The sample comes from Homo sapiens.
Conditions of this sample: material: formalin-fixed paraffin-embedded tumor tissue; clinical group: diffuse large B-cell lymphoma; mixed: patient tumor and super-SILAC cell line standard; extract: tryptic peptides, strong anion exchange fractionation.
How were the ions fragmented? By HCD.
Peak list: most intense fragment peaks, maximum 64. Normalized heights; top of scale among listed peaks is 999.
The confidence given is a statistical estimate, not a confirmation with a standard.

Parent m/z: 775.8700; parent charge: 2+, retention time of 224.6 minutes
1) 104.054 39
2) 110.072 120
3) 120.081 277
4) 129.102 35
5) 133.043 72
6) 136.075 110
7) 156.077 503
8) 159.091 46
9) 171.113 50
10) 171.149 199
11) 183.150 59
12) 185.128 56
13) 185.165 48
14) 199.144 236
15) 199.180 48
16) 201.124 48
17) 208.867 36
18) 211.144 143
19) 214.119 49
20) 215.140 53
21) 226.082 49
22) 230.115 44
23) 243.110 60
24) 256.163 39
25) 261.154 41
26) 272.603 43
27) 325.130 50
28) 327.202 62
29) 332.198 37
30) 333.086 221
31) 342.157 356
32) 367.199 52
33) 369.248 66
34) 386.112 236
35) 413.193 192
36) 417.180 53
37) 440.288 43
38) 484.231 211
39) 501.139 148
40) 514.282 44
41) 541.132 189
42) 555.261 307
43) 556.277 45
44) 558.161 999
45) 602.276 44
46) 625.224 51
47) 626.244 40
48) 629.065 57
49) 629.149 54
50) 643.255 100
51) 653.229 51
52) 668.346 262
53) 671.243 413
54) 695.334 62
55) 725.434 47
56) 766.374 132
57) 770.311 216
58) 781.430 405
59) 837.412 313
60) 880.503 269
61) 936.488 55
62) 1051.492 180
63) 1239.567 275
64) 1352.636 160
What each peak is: 156.077 = y1 +H, 342.157 = y2 +W, 413.193 = y3 +A, 484.231 = y4 +A, 555.261 = y5 +A, 668.346 = y6 +L, 781.430 = y7 +I, 880.503 = y8 +V, 226.082 = b2 +(-17.03)-QN, 386.112 = b3 +C(+57.02), 501.139 = b4 +D, 558.161 = b5 +G, 671.243 = b6 +L, 770.311 = b7 +V, 541.132 = b5-NH3, 653.229 = b6-H2O, 171.113 = GL internal, 185.128 = LA internal, 214.119 = AAA internal, 256.163 = LAA internal, 327.202 = LAAA internal, 333.086 = C(+57.02)DG internal, 369.248 = ILAA internal, 110.072 = immonium H, 133.043 = immonium C(cam), 159.091 = immonium W
Proposed peptides: {"(-17.03)-QNC(+57.02)DGLVILAAAWH": "probable, 90%"}
Chemical formula: C69H103N19O20S | Theoretical neutral mass: 1549.7347 Da | Precursor error: -6.0 ppm | Explained intensity: 62% | Source protein: Nuclear pore complex protein Nup133 (NUP133, Q8WUM0) | Protein's organism: Homo sapiens | Measured neutral mass: 1549.725 Da | Residues the ladder does not order: Q1-N2